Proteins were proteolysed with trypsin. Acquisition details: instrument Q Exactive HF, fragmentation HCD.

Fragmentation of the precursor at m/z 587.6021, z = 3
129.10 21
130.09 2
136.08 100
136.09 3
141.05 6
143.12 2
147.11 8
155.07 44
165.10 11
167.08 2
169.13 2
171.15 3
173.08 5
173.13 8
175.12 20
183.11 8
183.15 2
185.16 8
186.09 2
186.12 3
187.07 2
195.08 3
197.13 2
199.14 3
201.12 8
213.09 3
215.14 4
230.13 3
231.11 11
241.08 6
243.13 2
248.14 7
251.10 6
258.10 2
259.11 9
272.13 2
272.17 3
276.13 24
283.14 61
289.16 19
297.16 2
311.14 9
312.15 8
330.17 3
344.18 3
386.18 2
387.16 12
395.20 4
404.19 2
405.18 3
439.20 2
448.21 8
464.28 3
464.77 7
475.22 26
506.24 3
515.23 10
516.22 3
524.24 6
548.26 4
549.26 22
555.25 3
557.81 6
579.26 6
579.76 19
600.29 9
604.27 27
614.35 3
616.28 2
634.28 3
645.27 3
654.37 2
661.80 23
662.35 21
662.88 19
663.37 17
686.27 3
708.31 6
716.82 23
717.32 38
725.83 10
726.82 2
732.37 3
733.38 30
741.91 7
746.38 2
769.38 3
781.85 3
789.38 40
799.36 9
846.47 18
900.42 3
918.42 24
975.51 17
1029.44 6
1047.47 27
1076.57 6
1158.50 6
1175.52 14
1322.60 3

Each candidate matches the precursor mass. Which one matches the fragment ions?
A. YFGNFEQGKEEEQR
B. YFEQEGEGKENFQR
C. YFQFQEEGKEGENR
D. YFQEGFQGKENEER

Candidate C.

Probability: 0.99
Peak assignments: 136.08 immonium Y, 175.12 y1, 186.12 internal GK, 187.07 internal EG, 248.14 internal FQ-CO, 272.13 y2-NH3, 276.13 internal FQ, 283.14 a2, 289.16 y2, 311.14 b2, 395.20 y7++, 404.19 internal QFQ, 439.20 b3, 475.22 y4, 515.23 y9-H2O++, 524.24 y9++, 579.26 b9++, 579.76 y10-NH3++, 604.27 y5, 661.80 y11++, 716.82 y12-H2O++, 717.32 y12-NH3++, 725.83 y12++, 789.38 y7, 799.36 y13++, 900.42 y8-H2O, 918.42 y8, 1029.44 b8, 1047.47 y9, 1158.50 y10-NH3, 1175.52 y10, 1322.60 y11